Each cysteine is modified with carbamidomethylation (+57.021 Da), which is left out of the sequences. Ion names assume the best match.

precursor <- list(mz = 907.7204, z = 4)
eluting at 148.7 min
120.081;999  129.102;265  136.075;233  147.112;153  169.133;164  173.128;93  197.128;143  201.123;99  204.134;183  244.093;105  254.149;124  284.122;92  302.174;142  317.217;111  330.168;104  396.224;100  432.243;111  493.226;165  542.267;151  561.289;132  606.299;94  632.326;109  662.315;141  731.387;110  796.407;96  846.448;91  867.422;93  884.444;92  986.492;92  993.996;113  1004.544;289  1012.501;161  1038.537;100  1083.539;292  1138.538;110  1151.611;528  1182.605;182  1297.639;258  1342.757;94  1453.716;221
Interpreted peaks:
ion	m/z
Imm-F	120.081
y1-H2O	129.102
y1	147.112
int PV-CO	169.133
int PV	197.128
y2	204.134
int PVG	254.149
y3	317.217
int PVGAA	396.224
y4	432.243
y10++	542.267
y5	561.289
y6	632.326
y7	731.387
y8-NH3	867.422
y8	884.444
b10	1004.544
y9	1012.501
b21++	1038.537
y10	1083.539
b11	1151.611
y11	1182.605
y12	1297.639
y14	1453.716
First choice: KLDALTTGFGFPVGAATLADEVGVDVAQH[Oxidation]VAEDLGK (confidence 0.40); else anything else (confidence 0.60)
Precursor neutral mass: 3626.852 Da

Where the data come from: Biological source: Mus musculus. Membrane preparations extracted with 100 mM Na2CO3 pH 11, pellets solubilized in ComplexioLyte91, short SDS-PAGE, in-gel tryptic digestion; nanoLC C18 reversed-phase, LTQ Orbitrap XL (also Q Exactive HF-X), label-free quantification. Conditions of this sample: genotype: wild type; material: skeletal muscle; extract: integral membrane fraction (carbonate-extracted); time: adult. Protease used: trypsin.